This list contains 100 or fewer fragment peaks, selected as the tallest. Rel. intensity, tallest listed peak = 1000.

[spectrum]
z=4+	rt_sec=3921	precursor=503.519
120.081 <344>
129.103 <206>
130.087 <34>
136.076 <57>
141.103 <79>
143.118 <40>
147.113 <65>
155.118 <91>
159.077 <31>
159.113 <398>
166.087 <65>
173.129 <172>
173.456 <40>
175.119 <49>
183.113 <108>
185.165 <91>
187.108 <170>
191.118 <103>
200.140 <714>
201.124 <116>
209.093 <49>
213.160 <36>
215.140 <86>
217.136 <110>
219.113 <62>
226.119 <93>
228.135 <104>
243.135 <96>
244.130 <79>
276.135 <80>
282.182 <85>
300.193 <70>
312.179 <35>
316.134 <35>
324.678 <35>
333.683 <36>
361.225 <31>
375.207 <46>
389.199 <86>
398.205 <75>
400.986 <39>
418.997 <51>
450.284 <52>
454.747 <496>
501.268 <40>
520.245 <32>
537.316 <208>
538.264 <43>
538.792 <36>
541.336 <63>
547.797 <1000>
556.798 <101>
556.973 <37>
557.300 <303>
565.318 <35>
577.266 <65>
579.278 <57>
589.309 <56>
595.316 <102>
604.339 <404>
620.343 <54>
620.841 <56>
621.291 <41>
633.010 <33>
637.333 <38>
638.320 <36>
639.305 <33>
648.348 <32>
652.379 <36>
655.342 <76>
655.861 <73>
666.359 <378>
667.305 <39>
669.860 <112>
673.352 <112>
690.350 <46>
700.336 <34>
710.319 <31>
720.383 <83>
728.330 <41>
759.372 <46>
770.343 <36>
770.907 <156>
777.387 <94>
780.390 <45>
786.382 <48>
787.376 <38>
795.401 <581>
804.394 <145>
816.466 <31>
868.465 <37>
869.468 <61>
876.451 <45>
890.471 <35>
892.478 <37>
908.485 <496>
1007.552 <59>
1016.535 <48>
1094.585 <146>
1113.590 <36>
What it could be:
  NIDKTTMISVLEESFRK	near certain, 99%
Modified residues: none
Formula: C87H147N23O29S
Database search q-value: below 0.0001
Order not shown by the fragments: F15-R16
Fragment matches:
| m/z | ion |
|---|---|
| 147.11 | y1 |
| 450.28 | y3 |
| 537.32 | y4 |
| 666.36 | y5 |
| 333.68 | y5++ |
| 795.40 | y6 |
| 398.21 | y6++ |
| 908.49 | y7 |
| 454.75 | y7++ |
| 1007.55 | y8 |
| 1094.59 | y9 |
| 547.80 | y9++ |
| 604.34 | y10++ |
| 669.86 | y11++ |
| 720.38 | y12++ |
| 770.91 | y13++ |
| 556.97 | y14+++ |
| 595.32 | y15+++ |
| 633.01 | y16+++ |
| 228.14 | b2 |
| 673.35 | b6 |
| 804.39 | b7 |
| 129.10 | y1-H2O |
| 130.09 | y1-NH3 |
| 648.35 | y5-H2O |
| 324.68 | y5-H2O++ |
| 777.39 | y6-H2O |
| 389.20 | y6-H2O++ |
| 890.47 | y7-H2O |
| 538.79 | y9-H2O++ |
| 655.34 | b6-H2O |
| 786.38 | b7-H2O |
| 200.14 | a2 |
| 159.11 | int(SV-CO) |
| 173.13 | int(IS-CO) |
| 183.11 | int(IS-H2O) |
| 185.17 | int(VL-CO) |
| 187.11 | int(SV) |
| 201.12 | int(IS) |
| 213.16 | int(VL) |
| 215.14 | int(LE-CO) |
| 243.14 | int(LE) |
| 244.13 | int(DK) |
| 282.18 | int(ISV-H2O) |
| 300.19 | int(ISV) |
| 120.08 | immonium F |

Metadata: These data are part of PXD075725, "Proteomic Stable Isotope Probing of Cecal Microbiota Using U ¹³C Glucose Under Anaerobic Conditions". Recorded for this sample: organism: mouse cecal microbiota; treatment: 100% U-13C glucose labelling; medium: deoxygenated M9 medium with 0.3 g/L sodium thioglycolate; setting: anaerobic incubation. The protease used was trypsin. Setup: Orbitrap Fusion Lumos, HCD.